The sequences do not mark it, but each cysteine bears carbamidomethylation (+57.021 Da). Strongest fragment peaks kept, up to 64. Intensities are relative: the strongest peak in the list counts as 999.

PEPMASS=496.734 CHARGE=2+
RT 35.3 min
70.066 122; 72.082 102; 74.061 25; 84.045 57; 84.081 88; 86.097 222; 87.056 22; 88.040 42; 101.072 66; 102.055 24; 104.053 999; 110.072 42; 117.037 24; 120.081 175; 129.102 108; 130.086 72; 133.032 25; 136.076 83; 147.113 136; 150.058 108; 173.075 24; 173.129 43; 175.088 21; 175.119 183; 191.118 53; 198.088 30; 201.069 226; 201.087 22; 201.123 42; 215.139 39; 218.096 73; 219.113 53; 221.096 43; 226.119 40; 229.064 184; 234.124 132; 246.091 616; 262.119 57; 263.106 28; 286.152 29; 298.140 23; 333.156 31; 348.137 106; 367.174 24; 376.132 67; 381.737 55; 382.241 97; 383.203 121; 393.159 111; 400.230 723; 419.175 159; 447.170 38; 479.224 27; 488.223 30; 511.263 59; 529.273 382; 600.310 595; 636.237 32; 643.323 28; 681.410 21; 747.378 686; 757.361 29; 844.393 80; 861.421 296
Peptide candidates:
- MNFAEPQR, 99%
PTMs: none | Molecular formula: C42H65N13O13S | Theoretical neutral mass: 991.4546 Da | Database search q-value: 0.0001 | From protein: TlpA family protein disulfide reductase (EHO51_08405, A0A3G8M5T6) | Location: 175-182 | Order taken from the database: P6-Q7
Peak annotations:
175.12	y1
400.23	y3
529.27	y4
600.31	y5
747.38	y6
861.42	y7
246.09	b2
393.16	b3
286.15	y2-NH3
383.20	y3-NH3
511.26	y4-H2O
844.39	y7-NH3
229.06	b2-NH3
376.13	b3-NH3
447.17	b4-NH3
218.10	a2
488.22	prec-NH3^2
191.12	internal-FA-CO
201.09	internal-AE
219.11	internal-FA
226.12	internal-PQ
234.12	internal-NF-CO
262.12	internal-NF
298.14	internal-AEP
333.16	internal-NFA
70.07	immonium P
84.05	immonium E-H2O
87.06	immonium N
101.07	immonium Q
102.06	immonium E
104.05	immonium M
120.08	immonium F

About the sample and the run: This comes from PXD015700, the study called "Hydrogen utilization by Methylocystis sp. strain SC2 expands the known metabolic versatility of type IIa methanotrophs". Derived from Methylocystis hydrogenophila. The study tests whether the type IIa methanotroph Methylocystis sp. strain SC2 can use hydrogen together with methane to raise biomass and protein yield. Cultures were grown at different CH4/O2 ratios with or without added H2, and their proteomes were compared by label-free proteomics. Protein digestion was performed with trypsin. Analysis was carried out on Q Exactive.